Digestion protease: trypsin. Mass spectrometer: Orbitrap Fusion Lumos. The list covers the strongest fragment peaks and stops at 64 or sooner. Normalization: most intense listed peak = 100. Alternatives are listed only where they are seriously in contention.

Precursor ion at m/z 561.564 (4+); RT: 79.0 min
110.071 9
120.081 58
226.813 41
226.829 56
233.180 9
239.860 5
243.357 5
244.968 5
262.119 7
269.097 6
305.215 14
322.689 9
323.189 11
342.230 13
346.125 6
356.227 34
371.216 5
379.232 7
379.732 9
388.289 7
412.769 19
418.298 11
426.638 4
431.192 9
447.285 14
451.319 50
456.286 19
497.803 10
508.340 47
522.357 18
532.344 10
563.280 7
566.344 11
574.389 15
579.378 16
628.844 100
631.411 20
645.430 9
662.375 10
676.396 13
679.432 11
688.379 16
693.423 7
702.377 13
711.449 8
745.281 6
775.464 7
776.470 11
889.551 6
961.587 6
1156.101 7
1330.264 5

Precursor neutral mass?
2242.227 Da; that is (m/z − 1.00728) times 4.

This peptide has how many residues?
The peptide is 15 residues long.

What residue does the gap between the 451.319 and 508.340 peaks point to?
They sit 57.021 apart, and that matches glycine (G) (residue mass 57.021).

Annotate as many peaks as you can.
y1 +K[TMTpro] = 451.319 | y2 +G = 508.340 | y3 +A = 579.378 | y4 +N = 693.423 | b1 +[TMTpro]-L = 418.298 | b3 +VG = 574.389 | b4 +H = 711.449 | b4 2+ = 356.227 | b5 2+ +L = 412.769 | b6 2+ +S = 456.286 | b9 2+ +TED = 628.844 | b10 2+ +F = 702.377 | y4-NH3 = 676.396 | b6-H2O 2+ = 447.285 | b7-H2O 2+ = 497.803 | internal-FN = 262.119 | internal-TED = 346.125 | immonium H = 110.071 | immonium F = 120.081 | whole tag = 305.215

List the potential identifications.
#1 [TMTpro]-LVGHLSTEDFFNAGK[TMTpro] - high

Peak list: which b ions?
b1, b3, b4, b5, b6, b9 and b10.

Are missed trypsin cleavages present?
None were missed.